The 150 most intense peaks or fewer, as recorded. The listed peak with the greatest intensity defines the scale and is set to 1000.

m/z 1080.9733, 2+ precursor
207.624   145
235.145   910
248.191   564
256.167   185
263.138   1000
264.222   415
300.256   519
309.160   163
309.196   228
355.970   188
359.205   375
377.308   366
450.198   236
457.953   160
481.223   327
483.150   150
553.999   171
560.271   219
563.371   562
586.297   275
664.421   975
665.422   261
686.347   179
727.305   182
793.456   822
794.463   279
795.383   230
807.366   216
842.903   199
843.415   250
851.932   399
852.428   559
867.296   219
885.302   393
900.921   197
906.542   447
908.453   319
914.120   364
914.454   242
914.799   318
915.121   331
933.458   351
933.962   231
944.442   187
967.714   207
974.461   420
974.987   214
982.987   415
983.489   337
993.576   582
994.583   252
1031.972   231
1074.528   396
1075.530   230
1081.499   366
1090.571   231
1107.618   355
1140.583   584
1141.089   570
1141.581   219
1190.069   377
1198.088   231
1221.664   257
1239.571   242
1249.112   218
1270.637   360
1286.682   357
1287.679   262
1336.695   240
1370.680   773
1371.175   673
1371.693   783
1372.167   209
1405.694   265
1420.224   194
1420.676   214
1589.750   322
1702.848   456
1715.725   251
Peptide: VYLS(ph)DS(ph)DNNSLETGEILK(+4), 99%
Modified residues: phosphorylation on S4, phosphorylation on S6 and a SILAC label on K18
Calculated mass: 2159.9214 Da
Precursor error: +4.9 ppm
Share of listed intensity explained: 31%
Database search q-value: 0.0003
Protein: Bromodomain and WD repeat-containing protein 1 (BRWD1, Q9NSI6)
Taxon: Homo sapiens
Precursor neutral mass: 2159.932 Da
Order not fixed by the main ion series: V1-Y2, L3-S6, G14-E15, L17-K18
Assignments:
- 235.15: a2
- 263.14: b2
- 264.22: y2
- 377.31: y3
- 560.27: b5-H3PO4
- 563.37: y5
- 664.42: y6
- 665.42: y6 M+1
- 793.46: y7
- 794.46: y7 M+1
- 900.92: y16-H3PO4^2
- 906.54: y8
- 993.58: y9
- 994.58: y9 M+1
- 1031.97: precursor-H3PO4^2
- 1107.62: y10
- 1221.66: y11
- 1336.70: y12
- 1405.69: y13-H3PO4

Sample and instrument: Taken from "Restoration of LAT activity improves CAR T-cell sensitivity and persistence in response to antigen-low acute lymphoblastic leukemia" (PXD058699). The analysed material came from Homo sapiens. Recorded for this sample: strain: Jurkat (CD22BBz CAR clone) co-incubated with NALM6; material: cells; time: 15 min co-incubation; extract: phosphopeptides (TiO2 and Fe-NTA enrichment); fraction: high pH fraction 5. Digestion was done with trypsin. For these measurements the instrument was Q Exactive HF-X and fragmentation was done by HCD.